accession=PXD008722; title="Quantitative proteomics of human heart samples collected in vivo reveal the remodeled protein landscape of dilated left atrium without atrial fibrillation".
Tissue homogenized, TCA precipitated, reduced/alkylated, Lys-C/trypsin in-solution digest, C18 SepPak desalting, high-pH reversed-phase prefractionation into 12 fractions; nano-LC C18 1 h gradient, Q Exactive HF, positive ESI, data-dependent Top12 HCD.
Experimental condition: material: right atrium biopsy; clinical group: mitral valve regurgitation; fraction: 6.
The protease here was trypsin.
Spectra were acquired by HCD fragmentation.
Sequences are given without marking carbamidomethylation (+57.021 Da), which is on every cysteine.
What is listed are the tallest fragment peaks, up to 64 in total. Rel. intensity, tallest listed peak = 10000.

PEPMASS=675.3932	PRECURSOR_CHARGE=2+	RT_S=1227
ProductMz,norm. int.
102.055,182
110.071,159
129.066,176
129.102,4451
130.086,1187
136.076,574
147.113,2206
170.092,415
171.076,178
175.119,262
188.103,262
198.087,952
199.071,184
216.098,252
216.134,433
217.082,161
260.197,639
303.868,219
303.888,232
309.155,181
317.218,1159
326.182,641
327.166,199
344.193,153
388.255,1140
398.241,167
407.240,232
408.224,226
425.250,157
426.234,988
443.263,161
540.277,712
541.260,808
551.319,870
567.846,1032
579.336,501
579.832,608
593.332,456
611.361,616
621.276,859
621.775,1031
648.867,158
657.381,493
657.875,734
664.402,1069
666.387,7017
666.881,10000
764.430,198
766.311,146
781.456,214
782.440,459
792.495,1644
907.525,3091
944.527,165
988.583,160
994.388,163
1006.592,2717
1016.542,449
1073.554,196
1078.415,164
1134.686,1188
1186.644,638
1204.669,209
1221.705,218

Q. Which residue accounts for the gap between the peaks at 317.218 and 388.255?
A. Observed 71.037, residue mass 71.037, matched to alanine (A).

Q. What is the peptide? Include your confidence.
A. QSKVDKLYAGLK
Match confidence: 99%
Close rivals: none

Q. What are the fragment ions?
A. 129.07 = AG internal | 129.10 = y1-H2O | 130.09 = y1-NH3 | 136.08 = immonium Y | 147.11 = y1 | 188.10 = a2 | 198.09 = b2-H2O | 199.07 = b2-NH3 | 216.10 = b2 | 216.13 = SK internal | 260.20 = y2 | 317.22 = y3 | 326.18 = b3-H2O | 327.17 = b3-NH3 | 344.19 = b3 | 388.26 = y4 | 425.25 = b4-H2O | 426.23 = b4-NH3 | 443.26 = b4 | 540.28 = b5-H2O | 541.26 = b5-NH3 | 551.32 = y5 | 567.85 = y10(2+) | 593.33 = b11-H2O(2+) | 611.36 = y11(2+) | 664.40 = y6 | 666.39 = prec-H2O(2+) | 666.88 = prec-NH3(2+) | 781.46 = b7-H2O | 782.44 = b7-NH3 | 792.50 = y7 | 907.53 = y8 | 944.53 = b8-H2O | 988.58 = y9-H2O | 1006.59 = y9 | 1016.54 = b9-NH3 | 1073.55 = b10-NH3 | 1134.69 = y10 | 1186.64 = b11-NH3

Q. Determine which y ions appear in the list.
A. y1, y2, y3, y4, y5, y6, y7, y8, y9, y10 and y11.